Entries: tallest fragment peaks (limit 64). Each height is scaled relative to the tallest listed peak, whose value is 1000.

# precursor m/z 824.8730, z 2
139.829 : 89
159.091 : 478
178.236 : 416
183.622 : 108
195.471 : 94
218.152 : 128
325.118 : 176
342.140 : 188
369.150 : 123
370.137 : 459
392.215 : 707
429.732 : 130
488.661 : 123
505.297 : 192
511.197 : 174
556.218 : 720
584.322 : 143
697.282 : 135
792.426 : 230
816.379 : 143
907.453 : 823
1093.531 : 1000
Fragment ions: y(2) +AK = 218.152, y(4) +SS = 392.215, y(5) +I = 505.297, y(7) +TW = 792.426, y(8) +D = 907.453, y(9) +W = 1093.531, b(4) = 370.137, b(5) +W = 556.218, a(4) = 342.140, immonium W = 159.091
Shortlist:
#1 [Gln->pyro-Glu]-QSGNWWDTWISSAK (99%)
Chemical formula: C76H101N19O23 | Theoretical neutral mass: 1647.7318 Da | Matched intensity: 73% | Bonds covered: 7 of 13 | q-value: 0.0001 | Observed mass: 1647.731 Da | Order not fixed by the main ion series: Q1-N4, T8-W9, A13-K14

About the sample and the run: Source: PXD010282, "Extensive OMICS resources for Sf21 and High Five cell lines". Organisms in this study: Spodoptera frugiperda and Trichoplusia ni. The sample: strain: High Five; material: cells; extract: tryptic peptides, high pH reversed-phase prefractionated; method: MaxQuant Andromeda peak list, HCD FTMS. The protease used was trypsin. The peak lists were processed by MaxQuant, which moves fragments of known charge to their 1+ m/z.